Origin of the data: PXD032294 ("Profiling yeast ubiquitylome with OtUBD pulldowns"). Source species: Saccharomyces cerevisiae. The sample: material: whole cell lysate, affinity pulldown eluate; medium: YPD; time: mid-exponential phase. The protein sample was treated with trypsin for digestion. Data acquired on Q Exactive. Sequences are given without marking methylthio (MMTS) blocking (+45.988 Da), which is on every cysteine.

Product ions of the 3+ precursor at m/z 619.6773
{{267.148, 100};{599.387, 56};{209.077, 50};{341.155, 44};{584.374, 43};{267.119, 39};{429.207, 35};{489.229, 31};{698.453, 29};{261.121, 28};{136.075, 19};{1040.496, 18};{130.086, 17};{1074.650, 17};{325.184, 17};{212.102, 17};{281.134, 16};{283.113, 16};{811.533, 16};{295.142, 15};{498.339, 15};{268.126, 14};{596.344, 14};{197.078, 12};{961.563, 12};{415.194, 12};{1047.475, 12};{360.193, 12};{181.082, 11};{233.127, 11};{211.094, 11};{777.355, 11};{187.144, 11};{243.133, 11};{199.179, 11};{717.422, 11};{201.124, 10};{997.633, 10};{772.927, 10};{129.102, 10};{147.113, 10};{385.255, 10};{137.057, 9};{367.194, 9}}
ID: FFEPYVIEILPNILK plus a sodium ion in place of a proton (+21.982 Da), site not determined
Probability: 90%
Protein: eIF-2-alpha kinase activator GCN1 (GCN1, P33892)
Neutral mass: 1856.010 Da
Ions assigned: 147.11 y1, 187.14 y3++, 584.37 y5, 961.56 y8, 1074.65 y9, 717.42 y12++, 295.14 b2, 1047.48 b8, 129.10 y1-H2O, 130.09 y1-NH3, 772.93 y13-H2O++, 267.15 a2, 325.18 int LPN, 360.19 int PYV, 489.23 int EPYV, 136.08 immonium Y